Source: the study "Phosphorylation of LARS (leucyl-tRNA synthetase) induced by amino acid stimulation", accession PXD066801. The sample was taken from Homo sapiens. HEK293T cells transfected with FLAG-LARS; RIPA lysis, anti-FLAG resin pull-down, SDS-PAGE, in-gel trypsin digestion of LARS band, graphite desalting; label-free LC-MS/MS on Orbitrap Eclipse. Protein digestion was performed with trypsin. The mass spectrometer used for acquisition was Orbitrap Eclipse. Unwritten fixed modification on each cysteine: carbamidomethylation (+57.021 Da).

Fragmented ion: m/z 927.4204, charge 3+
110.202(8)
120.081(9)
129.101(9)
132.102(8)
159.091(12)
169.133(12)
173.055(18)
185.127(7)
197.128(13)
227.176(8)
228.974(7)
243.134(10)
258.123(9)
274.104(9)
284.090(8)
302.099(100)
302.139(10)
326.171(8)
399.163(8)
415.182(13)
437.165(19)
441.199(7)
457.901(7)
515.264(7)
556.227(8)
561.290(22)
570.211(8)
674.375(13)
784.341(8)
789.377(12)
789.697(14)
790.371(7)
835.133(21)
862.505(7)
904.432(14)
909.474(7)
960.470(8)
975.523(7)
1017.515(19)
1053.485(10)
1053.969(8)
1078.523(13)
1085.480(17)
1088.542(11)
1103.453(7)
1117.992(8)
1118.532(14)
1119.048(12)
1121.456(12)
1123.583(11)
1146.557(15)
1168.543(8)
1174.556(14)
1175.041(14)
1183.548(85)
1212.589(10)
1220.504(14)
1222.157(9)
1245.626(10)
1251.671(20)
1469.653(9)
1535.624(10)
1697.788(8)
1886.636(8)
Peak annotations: y1 132.102, y5 561.290, y6 674.375, y8 904.432, y9 1017.515, y10 1146.557, y11 1245.626, y13 1469.653, y15 1697.788, y19++ 1085.480, y21++ 1183.548, b2 173.055, b3 302.099, b4 415.182, b14 1535.624, y2-H2O 243.134, y21-H2O++ 1174.556, y21-NH3++ 1175.041, b3-H2O 284.090, a3 274.104, internal-PV-CO 169.133, internal-PV 197.128, internal-PVE 326.171, internal-PVED 441.199, internal-PVEDD 556.227
Leading candidate: DGELPVEDDIDLSDVELDDLGKDEL with a sodium ion in place of a proton (+21.982 Da) (unlocalised)
Estimated probability: 90%
From protein: Protein disulfide-isomerase A6 (PDIA6, Q15084)